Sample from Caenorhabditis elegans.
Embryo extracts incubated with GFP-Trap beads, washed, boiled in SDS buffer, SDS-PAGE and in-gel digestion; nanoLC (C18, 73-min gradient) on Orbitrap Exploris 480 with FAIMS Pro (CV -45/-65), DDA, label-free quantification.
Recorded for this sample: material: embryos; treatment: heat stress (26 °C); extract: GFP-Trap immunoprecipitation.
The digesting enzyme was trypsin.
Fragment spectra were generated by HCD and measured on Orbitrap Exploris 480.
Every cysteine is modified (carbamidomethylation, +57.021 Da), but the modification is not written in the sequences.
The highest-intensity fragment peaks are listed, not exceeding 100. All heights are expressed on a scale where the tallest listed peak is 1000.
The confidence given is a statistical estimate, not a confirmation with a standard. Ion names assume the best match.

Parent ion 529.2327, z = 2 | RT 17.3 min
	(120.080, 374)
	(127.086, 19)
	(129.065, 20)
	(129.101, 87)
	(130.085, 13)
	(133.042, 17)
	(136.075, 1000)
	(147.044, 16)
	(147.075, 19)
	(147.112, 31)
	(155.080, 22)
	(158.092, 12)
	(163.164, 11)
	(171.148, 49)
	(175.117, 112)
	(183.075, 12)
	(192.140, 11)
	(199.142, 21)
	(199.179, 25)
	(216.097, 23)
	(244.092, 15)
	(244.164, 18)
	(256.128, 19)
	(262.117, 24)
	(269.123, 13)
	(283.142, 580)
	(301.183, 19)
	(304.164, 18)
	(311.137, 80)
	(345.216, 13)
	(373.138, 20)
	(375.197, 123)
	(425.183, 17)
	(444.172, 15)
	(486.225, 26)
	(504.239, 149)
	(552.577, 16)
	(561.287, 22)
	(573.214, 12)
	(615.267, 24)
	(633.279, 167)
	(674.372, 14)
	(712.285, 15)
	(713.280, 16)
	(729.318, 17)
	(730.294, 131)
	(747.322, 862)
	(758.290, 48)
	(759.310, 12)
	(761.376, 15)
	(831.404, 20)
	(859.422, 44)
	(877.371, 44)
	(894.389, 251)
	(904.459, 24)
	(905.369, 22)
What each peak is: y1 (175.12); y2 (304.16); y3 (375.20); y4 (504.24); y5 (633.28); y6 (747.32); y7 (894.39); b2 (311.14); b3 (425.18); y1-NH3 (158.09); y4-H2O (486.23); y5-H2O (615.27); y6-H2O (729.32); y6-NH3 (730.29); y7-NH3 (877.37); a2 (283.14); int. NE-CO (216.10); int. NE (244.09); int. FN (262.12); int. NEEA (444.17); immonium F (120.08); immonium Y (136.08)
Candidate: YFNEEAER
Confidence: very strong, 99%
Next best: nothing close
Chemical formula: C46H64N12O17 | Theoretical neutral mass: 1056.4512 Da | Precursor mass error: -0.4 ppm | Backbone bonds with an ion: 7 of 7 | From protein: BAG family molecular chaperone regulator 1 (bag-1, O44739) | Taxon: Caenorhabditis elegans | Order not fixed by the main ion series: none